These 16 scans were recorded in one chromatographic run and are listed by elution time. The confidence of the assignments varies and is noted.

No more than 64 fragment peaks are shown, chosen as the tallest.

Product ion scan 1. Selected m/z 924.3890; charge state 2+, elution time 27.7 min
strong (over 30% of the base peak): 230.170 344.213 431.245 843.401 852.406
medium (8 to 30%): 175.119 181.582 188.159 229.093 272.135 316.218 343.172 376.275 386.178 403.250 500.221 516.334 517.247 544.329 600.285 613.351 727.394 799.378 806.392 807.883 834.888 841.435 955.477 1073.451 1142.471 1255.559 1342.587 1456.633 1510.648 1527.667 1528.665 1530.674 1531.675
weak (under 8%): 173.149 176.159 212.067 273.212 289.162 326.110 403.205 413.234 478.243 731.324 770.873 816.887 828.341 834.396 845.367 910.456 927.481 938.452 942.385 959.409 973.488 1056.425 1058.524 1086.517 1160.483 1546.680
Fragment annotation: 230.17 cleaved tag, 344.21 b1, 431.25 b2, 403.25 a2, 955.48 b7-H3PO4, 316.22 a1, 175.12 y1, 544.33 b3, 727.39 b5-H3PO4, 517.25 y4, 272.14 y2-NH3, 841.44 b6-H3PO4, 516.33 a3, 613.35 b4-H3PO4, 500.22 y4-NH3, 386.18 y3-NH3, 1073.45 y9-CH4SO, 600.29 y5-CH4SO, 1086.52 b8-H3PO4, 731.32 y6-CH4SO, 289.16 y2, 959.41 y8-CH4SO, 845.37 y7-CH4SO, 413.23 b2-H2O, 403.21 y3
Candidate: [+229.1629]-NSIS[+79.9663]NNNMM[+15.9949]NNNR 0.80 / [+229.1629]-NSIS[+79.9663]NNNM[+15.9949]MNNNR 0.15

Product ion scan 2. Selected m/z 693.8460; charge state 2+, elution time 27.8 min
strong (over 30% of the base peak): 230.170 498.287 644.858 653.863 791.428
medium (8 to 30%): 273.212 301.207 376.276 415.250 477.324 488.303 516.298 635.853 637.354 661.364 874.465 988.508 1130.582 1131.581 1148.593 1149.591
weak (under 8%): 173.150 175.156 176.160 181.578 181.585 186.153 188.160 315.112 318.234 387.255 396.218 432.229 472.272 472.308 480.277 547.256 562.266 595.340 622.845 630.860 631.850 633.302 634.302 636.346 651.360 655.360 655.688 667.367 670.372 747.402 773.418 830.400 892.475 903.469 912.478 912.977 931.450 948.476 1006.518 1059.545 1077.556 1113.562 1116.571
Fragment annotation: 498.29 b3-H3PO4, 791.43 y5, 644.86 parent-H3PO4++, 230.17 cleaved tag, 301.21 b1, 415.25 b2, 376.28 y1, 273.21 a1, 477.32 y2, 874.47 y6-H3PO4, 637.35 y3, 988.51 y7-H3PO4, 387.26 a2, 773.42 y5-H2O, 396.22 y5++, 315.11 int. PGC[+57.0215], 595.34 b4-H3PO4
Candidate: [+229.1629]-ANT[+79.9663]PGC[+57.0215]TK[+229.1629] 0.99

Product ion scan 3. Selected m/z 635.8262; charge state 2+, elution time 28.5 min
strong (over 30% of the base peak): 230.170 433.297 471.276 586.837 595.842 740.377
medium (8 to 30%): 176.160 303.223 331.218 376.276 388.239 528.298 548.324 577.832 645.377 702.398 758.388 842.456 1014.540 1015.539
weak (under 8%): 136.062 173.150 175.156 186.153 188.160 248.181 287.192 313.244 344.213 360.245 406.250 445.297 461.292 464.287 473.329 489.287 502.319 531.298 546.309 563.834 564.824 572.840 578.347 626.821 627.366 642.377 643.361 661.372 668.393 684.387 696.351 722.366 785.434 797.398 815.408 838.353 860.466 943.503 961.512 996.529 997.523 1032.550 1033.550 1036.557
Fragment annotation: 433.30 y2, 586.84 parent-H3PO4++, 230.17 cleaved tag, 471.28 b3-H3PO4, 740.38 b6-H3PO4, 548.32 y3, 702.40 y5, 376.28 y1, 645.38 y4, 331.22 b1, 528.30 b4-H3PO4, 388.24 b2, 842.46 y7-H3PO4, 303.22 a1, 785.43 y6-H3PO4, 531.30 y3-NH3, 838.35 b6, 626.82 parent-H2O++, 684.39 y5-H2O, 360.25 a2, 797.40 b7-H3PO4, 627.37 y4-H2O
Candidate: [+229.1629]-TGT[+79.9663]GPDGK[+229.1629] 0.99

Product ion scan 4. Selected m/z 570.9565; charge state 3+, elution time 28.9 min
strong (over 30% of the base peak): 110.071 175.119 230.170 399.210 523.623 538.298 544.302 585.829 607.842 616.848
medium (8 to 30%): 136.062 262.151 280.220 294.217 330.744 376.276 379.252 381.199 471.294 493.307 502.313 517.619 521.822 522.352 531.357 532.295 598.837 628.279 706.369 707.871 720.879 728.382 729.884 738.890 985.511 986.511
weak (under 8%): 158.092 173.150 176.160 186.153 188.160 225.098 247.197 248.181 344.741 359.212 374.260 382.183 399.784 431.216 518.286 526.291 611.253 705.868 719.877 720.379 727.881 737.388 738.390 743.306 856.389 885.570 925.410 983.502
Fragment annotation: 399.21 y3, 230.17 cleaved tag, 538.30 parent-H3PO4+++, 175.12 y1, 110.07 imm H, 607.84 b7-H3PO4++, 628.28 y5, 379.25 b3-H3PO4++, 493.31 b5-H3PO4++, 294.22 b1++, 262.15 y2, 381.20 y3-H2O, 743.31 y6, 344.74 b2++, 382.18 y3-NH3, 856.39 y7, 925.41 y8-H3PO4, 158.09 y1-NH3, 611.25 y5-NH3
Candidate: [+229.1629]-K[+229.1629]TS[+79.9663]LDNDHSR 0.98

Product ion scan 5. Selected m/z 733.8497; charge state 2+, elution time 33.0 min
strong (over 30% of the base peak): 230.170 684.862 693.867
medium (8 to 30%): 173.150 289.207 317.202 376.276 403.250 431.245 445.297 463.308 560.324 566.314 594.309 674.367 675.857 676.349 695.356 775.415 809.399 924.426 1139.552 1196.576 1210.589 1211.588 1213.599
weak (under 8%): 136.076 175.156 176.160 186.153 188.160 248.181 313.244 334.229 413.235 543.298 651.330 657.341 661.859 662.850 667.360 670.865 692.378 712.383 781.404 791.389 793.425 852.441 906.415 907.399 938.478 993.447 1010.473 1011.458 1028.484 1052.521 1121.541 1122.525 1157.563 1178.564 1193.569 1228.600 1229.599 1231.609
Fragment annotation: 684.86 parent-H3PO4++, 230.17 cleaved tag, 924.43 b6, 431.25 b2, 566.31 a3, 445.30 y2-H3PO4, 376.28 y1, 594.31 b3, 317.20 b1, 775.42 y5-H3PO4, 560.32 y3-H3PO4, 674.37 y4-H3PO4, 695.36 b4, 809.40 b5, 289.21 a1, 403.25 a2, 993.45 b7-H3PO4, 938.48 y6-H3PO4, 1052.52 y7-H3PO4, 667.36 a4, 781.40 a5, 413.24 b2-H2O, 907.40 b6-NH3, 906.42 b6-H2O, 136.08 imm Y, 791.39 b5-H2O
Candidate: [+229.1629]-SNYTNDS[+79.9663]K[+229.1629] 0.99

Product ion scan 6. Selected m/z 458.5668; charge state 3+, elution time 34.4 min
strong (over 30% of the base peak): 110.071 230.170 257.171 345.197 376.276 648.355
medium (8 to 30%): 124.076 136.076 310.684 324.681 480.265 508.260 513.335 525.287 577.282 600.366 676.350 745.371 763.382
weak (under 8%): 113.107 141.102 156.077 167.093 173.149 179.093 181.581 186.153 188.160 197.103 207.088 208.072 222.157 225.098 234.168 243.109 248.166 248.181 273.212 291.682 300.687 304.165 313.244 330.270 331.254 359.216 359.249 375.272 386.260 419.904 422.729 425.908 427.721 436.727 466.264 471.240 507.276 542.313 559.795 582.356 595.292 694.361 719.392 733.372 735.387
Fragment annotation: 376.28 y1, 110.07 imm H, 230.17 cleaved tag, 345.20 b1, 257.17 y2++, 513.34 y2, 577.28 b3-H3PO4, 676.35 b4-H3PO4, 600.37 y3, 508.26 b2, 763.38 b5-H3PO4, 480.27 a2, 136.08 imm Y, 300.69 y3++, 225.10 int. SH, 582.36 y3-H2O, 425.91 parent-H3PO4+++, 197.10 int. SH-CO, 291.68 y3-H2O++, 466.26 y6-H3PO4++, 359.25 y1-NH3, 207.09 int. SH-H2O
Candidate: [+229.1629]-DYS[+79.9663]VSHK[+229.1629] 0.75 / [+229.1629]-DYSVS[+79.9663]HK[+229.1629] 0.20

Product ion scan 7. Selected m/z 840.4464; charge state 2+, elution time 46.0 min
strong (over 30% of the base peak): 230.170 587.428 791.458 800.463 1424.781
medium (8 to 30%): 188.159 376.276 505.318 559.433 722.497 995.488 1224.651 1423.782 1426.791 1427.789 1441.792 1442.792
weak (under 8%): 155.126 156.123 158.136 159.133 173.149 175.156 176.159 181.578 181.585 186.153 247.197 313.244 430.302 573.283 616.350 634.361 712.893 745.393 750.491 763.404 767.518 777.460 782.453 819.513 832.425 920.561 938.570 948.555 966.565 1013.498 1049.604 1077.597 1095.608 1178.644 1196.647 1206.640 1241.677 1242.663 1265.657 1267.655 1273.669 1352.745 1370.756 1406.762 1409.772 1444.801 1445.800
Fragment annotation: 230.17 cleaved tag, 791.46 parent-H3PO4++, 587.43 b1, 376.28 y1, 995.49 y6-H3PO4, 559.43 a1, 505.32 y2, 722.50 a2, 750.49 b2, 832.43 y5-H3PO4, 819.51 b3-H3PO4, 634.36 y3, 1206.64 b6-H3PO4, 948.56 b4-H3PO4, 1077.60 b5-H3PO4, 763.40 y4, 616.35 y3-H2O, 745.39 y4-H2O
Candidate: [+229.1629]-K[+229.1629]YS[+79.9663]EEEK[+229.1629] 0.98

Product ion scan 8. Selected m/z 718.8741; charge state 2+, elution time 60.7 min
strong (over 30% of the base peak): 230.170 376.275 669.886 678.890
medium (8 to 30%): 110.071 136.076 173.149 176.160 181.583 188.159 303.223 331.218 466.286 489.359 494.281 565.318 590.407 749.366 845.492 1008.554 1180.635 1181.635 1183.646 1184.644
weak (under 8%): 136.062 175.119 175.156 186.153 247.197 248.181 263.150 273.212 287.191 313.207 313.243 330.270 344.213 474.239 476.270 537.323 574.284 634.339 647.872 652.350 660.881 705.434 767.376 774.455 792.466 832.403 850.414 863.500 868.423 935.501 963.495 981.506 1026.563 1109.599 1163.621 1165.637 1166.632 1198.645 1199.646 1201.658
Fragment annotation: 230.17 cleaved tag, 669.89 parent-H3PO4++, 376.28 y1, 331.22 b1, 749.37 b5-H3PO4, 590.41 y3, 494.28 b2, 303.22 a1, 845.49 y6-H3PO4, 1008.55 y7-H3PO4, 565.32 b3, 489.36 y2, 466.29 a2, 136.08 imm Y, 774.46 y5-H3PO4, 850.41 b6-H3PO4, 705.43 y4, 634.34 b4-H3PO4, 963.50 b7-H3PO4, 344.21 y4-H2O++, 537.32 a3, 476.27 b2-H2O
Candidate: [+229.1629]-TYAS[+79.9663]DTIK[+229.1629] 0.95

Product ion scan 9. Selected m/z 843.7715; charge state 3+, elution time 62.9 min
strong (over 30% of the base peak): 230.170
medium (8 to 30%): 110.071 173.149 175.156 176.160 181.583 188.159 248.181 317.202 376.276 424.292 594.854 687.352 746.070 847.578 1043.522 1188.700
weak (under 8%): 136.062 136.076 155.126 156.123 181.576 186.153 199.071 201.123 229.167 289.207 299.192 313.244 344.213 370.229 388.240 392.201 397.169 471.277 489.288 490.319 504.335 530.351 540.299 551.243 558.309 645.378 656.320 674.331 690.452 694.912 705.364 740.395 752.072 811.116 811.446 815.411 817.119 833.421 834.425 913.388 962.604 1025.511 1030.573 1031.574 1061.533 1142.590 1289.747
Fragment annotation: 230.17 cleaved tag, 376.28 y1, 1188.70 y6, 424.29 y3++, 594.85 y6++, 1043.52 b8-H3PO4, 317.20 b1, 687.35 b5-H3PO4, 847.58 y3, 1289.75 y7, 815.41 b6-H3PO4, 811.45 parent-H3PO4+++ iso1, 645.38 y7++, 471.28 b3-H2O, 388.24 b2, 489.29 b3, 558.31 b4-H3PO4, 1142.59 b9-H3PO4, 913.39 b6, 811.12 parent-H3PO4+++, 962.60 y4, 370.23 b2-H2O, 694.91 y8++, 289.21 a1
Candidate: [+229.1629]-SATS[+79.9663]EQLDVTPEDNK[+229.1629]K[+229.1629] 0.90 / [+229.1629]-SAT[+79.9663]SEQLDVTPEDNK[+229.1629]K[+229.1629] 0.05

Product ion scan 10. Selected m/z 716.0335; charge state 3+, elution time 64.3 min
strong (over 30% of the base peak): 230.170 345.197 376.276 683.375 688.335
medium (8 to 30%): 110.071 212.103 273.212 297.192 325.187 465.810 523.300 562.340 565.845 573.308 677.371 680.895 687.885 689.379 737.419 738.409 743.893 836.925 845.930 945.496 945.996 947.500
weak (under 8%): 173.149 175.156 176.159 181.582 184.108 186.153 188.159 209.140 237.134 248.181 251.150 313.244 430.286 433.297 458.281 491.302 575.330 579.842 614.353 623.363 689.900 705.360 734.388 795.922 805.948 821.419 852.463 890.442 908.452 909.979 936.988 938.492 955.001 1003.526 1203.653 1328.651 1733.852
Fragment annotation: 230.17 cleaved tag, 683.38 parent-H3PO4+++, 376.28 y1, 688.34 b4, 345.20 b1, 573.31 b3, 562.34 y3, 680.90 y9-H3PO4++, 743.89 b10-H3PO4++, 836.93 b12-H3PO4++, 523.30 b5++, 738.41 y10-H3PO4++, 677.37 y4, 890.44 y7-H3PO4, 1003.53 y8-H3PO4, 458.28 b2, 614.35 b7-H3PO4++, 491.30 y2, 430.29 a2, 852.46 y12-H3PO4++, 734.39 y5, 821.42 y6, 579.84 b6++, 795.92 y11-H3PO4++
Candidate: [+229.1629]-DIDDK[+229.1629]IS[+79.9663]SGDADK[+229.1629] 0.95

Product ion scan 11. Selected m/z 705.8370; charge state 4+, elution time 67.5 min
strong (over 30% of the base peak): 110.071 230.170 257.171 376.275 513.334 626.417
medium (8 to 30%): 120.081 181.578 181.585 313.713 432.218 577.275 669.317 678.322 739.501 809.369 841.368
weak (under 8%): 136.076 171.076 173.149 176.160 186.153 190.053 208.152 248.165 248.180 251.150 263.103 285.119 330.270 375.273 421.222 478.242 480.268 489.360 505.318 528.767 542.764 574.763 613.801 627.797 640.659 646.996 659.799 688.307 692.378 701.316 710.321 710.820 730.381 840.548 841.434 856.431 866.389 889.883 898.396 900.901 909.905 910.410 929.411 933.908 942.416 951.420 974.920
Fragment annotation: 376.28 y1, 513.33 y2, 230.17 cleaved tag, 257.17 y2++, 110.07 imm H, 626.42 y3, 120.08 imm F, 739.50 y4, 313.71 y3++, 841.37 b12-H3PO4++, 659.80 b9-H3PO4++, 251.15 int. IH, 263.10 int. FD, 710.82 b10-H3PO4++ iso1, 574.76 b7++, 710.32 b10-H3PO4++, 898.40 b13-H3PO4++, 841.43 b5-CH4SO, 840.55 y5
Candidate: [+229.1629]-M[+15.9949]RNEENES[+79.9663]TTFDNSTLIHK[+229.1629] 0.45 / [+229.1629]-M[+15.9949]RNEENEST[+79.9663]TFDNSTLIHK[+229.1629] 0.40 / [+229.1629]-M[+15.9949]RNEENESTT[+79.9663]FDNSTLIHK[+229.1629] 0.10

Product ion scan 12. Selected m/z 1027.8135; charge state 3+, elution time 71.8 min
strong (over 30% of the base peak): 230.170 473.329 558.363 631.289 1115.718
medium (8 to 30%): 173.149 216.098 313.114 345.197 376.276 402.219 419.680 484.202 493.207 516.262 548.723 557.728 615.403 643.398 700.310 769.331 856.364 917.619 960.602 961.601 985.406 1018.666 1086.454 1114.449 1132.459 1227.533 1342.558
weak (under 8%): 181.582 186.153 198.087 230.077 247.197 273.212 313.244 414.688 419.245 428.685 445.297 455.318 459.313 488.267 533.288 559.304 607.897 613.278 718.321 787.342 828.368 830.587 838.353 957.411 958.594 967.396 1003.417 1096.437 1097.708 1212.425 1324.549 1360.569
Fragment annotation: 473.33 y2, 230.17 cleaved tag, 1115.72 y6, 631.29 b4, 558.36 y6++, 345.20 b1, 643.40 int. PTSK[+229.1629], 516.26 b3, 376.28 y1, 700.31 b5-H2O, 917.62 y4, 1018.67 y5, 402.22 b2, 1132.46 b9-H3PO4, 787.34 b6-H3PO4, 830.59 y3, 1212.43 b9-H2O, 459.31 y4++, 230.08 int. ND, 1097.71 y6-H2O, 488.27 a3, 607.90 y7++, 455.32 y2-H2O, 1360.57 b11-H3PO4, 718.32 b5, 1003.42 b8-H3PO4, 445.30 int. SK[+229.1629], 613.28 b4-H2O
Candidate: [+229.1629]-DGNDSS[+79.9663]SEELDNT[+79.9663]NVPTSK[+229.1629]PK[+229.1629] 0.50 / [+229.1629]-DGNDSSS[+79.9663]EELDNT[+79.9663]NVPTSK[+229.1629]PK[+229.1629] 0.45

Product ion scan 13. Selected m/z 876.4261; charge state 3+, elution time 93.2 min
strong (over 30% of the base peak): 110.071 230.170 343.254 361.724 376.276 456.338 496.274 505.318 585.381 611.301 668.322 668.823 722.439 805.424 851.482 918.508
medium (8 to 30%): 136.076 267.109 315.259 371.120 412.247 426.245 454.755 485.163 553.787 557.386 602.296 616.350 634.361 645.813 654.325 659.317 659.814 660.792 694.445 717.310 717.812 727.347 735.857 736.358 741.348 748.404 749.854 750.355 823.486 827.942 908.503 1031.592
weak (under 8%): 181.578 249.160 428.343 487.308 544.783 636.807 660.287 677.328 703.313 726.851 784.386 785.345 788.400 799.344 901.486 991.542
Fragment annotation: 585.38 b3, 230.17 cleaved tag, 805.42 y5, 668.82 b10-H3PO4++ iso1, 668.32 b10-H3PO4++, 918.51 y6, 376.28 y1, 722.44 b4, 611.30 b9-H3PO4++, 343.25 b1, 505.32 y2, 851.48 b5, 496.27 b7-H3PO4++, 110.07 imm H, 361.72 b4++, 456.34 b2, 553.79 b8-H3PO4++, 426.25 b5++, 454.76 b6++, 634.36 y3, 717.81 b10++ iso1, 750.36 b11-H3PO4++ iso1, 717.31 b10++, 749.85 b11-H3PO4++, 315.26 a1, 694.45 a4, 1031.59 y7, 748.40 y4, 136.08 imm Y, 557.39 a3, 616.35 y3-H2O, 908.50 b6, 660.79 b9++ iso1, 267.11 int. EH, 823.49 a5, 788.40 y5-NH3, 991.54 b7-H3PO4, 660.29 b9++, 901.49 y6-NH3, 487.31 y2-H2O, 428.34 a2
Candidate: [+229.1629]-IIEHEGT[+79.9663]DDNYILGNEEK[+229.1629] 0.99

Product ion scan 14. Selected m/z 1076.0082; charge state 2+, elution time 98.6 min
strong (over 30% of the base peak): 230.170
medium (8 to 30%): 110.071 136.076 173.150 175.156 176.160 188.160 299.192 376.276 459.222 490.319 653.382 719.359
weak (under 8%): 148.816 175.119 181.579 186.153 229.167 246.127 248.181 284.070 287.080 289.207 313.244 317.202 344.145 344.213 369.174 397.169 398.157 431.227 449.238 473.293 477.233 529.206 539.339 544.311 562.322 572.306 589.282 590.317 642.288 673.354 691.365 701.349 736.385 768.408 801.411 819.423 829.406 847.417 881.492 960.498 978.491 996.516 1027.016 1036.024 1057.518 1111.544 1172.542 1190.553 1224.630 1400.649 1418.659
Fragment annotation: 230.17 cleaved tag, 376.28 y1, 653.38 y3, 459.22 b2-H3PO4, 490.32 y2, 136.08 imm Y, 829.41 b5-H3PO4, 881.49 y5, 996.52 y6, 701.35 b4-H3PO4, 768.41 y4, 1172.54 b8-H3PO4, 397.17 b1, 1111.54 y7, 642.29 a3, 572.31 b3-H3PO4, 473.29 y2-NH3, 344.15 int. IDD, 1057.52 b7-H3PO4, 1224.63 y8, 1400.65 b10-H3PO4, 1027.02 parent-H3PO4++, 529.21 a2, 369.17 a1
Candidate: [+229.1629]-S[+79.9663]C[+57.0215]IEQIDDIDYNK[+229.1629] 0.99

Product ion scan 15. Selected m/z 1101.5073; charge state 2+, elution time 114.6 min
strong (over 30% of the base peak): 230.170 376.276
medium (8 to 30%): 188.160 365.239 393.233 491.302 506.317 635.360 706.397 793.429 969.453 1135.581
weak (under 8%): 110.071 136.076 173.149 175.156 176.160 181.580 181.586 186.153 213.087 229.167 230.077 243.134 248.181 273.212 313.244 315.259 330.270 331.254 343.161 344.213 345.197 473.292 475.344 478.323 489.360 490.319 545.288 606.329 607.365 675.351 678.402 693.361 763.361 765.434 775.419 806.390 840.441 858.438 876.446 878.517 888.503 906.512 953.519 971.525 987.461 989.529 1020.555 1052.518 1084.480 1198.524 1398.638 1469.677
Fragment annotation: 230.17 cleaved tag, 376.28 y1, 393.23 b1, 635.36 b3, 793.43 b5, 506.32 b2, 365.24 a1, 491.30 y2, 706.40 b4, 1135.58 b8, 969.45 y6-H3PO4, 607.37 a3, 136.08 imm Y, 775.42 b5-H2O, 806.39 y5-H3PO4, 478.32 a2, 675.35 y4-H3PO4, 765.43 a5, 1052.52 parent-H3PO4++, 1198.52 y8-H3PO4, 906.51 b6, 1084.48 y7-H3PO4, 606.33 y3, 888.50 b6-H2O, 1020.56 b7, 678.40 a4, 878.52 a6, 1398.64 y10-H3PO4, 230.08 int. ND, 243.13 int. LE, 473.29 y2-H2O, 1469.68 y11-H3PO4, 343.16 int. IND
Candidate: [+229.1629]-YLEASINDYMS[+79.9663]DDK[+229.1629] 0.99

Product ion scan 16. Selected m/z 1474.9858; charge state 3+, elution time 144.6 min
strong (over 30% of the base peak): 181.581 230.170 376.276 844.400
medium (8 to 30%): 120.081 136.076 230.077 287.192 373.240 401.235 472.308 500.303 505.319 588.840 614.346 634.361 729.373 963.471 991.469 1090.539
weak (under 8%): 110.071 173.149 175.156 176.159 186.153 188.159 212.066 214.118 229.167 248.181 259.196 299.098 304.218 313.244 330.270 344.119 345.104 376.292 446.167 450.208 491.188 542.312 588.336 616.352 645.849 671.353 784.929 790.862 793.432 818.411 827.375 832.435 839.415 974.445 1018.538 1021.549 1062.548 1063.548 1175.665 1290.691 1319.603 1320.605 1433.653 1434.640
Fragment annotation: 230.17 cleaved tag, 844.40 b6, 376.28 y1, 991.47 b7, 401.24 b2, 729.37 b5, 120.08 imm F, 500.30 b3, 472.31 a3, 230.08 int. ND, 634.36 y3, 505.32 y2, 614.35 b4, 1090.54 b8, 287.19 b1, 136.08 imm Y, 588.84 y6-H3PO4++ iso1, 963.47 a7, 373.24 a2, 588.34 y6-H3PO4++, 616.35 y3-H2O, 827.38 b6-NH3, 818.41 y5-H3PO4, 1175.67 y6-H3PO4, 344.12 int. NDN, 491.19 int. NDNF, 1320.61 b10 iso1, 345.10 int. NDD, 1063.55 a8 iso1, 1290.69 y7-H3PO4, 1319.60 b10, 974.45 b7-NH3, 259.20 a1, 1433.65 b11, 1062.55 a8, 645.85 y7-H3PO4++, 214.12 int. NV
Candidate: [+229.1629]-GNVNDDFVNDNFIYYDS[+79.9663]NIDDIYDK[+229.1629]S[+79.9663]DEEK[+229.1629] 0.45 / [+229.1629]-GNVNDDFVNDNFIYY[+79.9663]DSNIDDIYDK[+229.1629]S[+79.9663]DEEK[+229.1629] 0.25 / [+229.1629]-GNVNDDFVNDNFIY[+79.9663]YDSNIDDIYDK[+229.1629]S[+79.9663]DEEK[+229.1629] 0.20

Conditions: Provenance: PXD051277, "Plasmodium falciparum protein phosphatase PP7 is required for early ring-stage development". The sample under study is from Plasmodium falciparum 3D7. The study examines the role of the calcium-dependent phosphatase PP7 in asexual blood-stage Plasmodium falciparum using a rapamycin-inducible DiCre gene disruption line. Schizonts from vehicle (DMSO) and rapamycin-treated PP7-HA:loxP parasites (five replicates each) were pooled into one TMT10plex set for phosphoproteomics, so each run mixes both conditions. Saponin-lysed schizont pellets, urea lysis, LysC/trypsin digestion, TMT10plex labelling and pooling, SMOAC (TiO2 then Fe-NTA) phosphopeptide enrichment, basic reversed-phase fractionation; Orbitrap Eclipse with HCD MS2 or SPS-MS3 acquisition. The sample: strain: 3D7 DiCre PP7-HA:loxP; material: schizonts (saponin-lysed parasite pellet); medium: RPMI 1640 with Albumax II in human erythrocytes; extract: SMOAC phosphopeptide enrichment, basic reversed-phase fractionation; tmt channels: vehicle (DMSO) vs rapamycin-induced PP7 disruption, 5 each; fraction: fraction 4. Proteins were digested with trypsin. Peptides were fragmented with HCD and the spectra were recorded on Orbitrap Eclipse.